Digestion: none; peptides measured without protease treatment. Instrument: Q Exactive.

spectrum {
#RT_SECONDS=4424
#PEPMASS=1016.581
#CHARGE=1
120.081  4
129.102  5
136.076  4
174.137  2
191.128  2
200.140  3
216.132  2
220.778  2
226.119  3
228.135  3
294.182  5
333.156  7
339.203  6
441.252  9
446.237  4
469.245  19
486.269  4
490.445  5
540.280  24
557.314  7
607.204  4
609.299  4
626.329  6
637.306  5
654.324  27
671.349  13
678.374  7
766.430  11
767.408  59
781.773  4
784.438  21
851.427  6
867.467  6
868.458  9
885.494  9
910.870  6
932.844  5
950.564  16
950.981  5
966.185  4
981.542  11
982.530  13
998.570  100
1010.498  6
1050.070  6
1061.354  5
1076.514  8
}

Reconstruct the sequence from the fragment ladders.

The precursor, m/z 1016.581 with charge state 1+, has neutral mass 1015.574 Da.

b series from the N-terminal end, starting value H+ (1.007):
b2 226.119: +225.112 = a gap that fits P + Q (order open)
b3 339.203: +113.084 = L/I
b4 486.269: +147.066 = F
b5 557.314: +71.045 = A
b6 671.349: +114.035 = N
b7 784.438: +113.089 = L/I
b8 885.494: +101.056 = T
From the end of the b ladder to the whole peptide (MH+, less water): 113.08 = L/I

Together the steps give [225.112]LFANLTL, with each open stretch written as its mass. L stands for leucine or isoleucine, which have the same mass.

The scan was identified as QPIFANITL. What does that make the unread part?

- QP: calculated 225.111, observed 225.112
Peptide mass: 1015.570 Da (calculated).

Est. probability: 0.99
Fragment annotation:
678.374	y(6)
226.119	b(2)
339.203	b(3)
486.269	b(4)
557.314	b(5)
671.349	b(6)
784.438	b(7)
885.494	b(8)
469.245	b(4)-NH3
540.280	b(5)-NH3
654.324	b(6)-NH3
766.430	b(7)-H2O
767.408	b(7)-NH3
867.467	b(8)-H2O
868.458	b(8)-NH3
998.570	prec-H2O
200.140	int NI-CO
228.135	int NI
333.156	int FAN
446.237	int IFAN
120.081	imm. F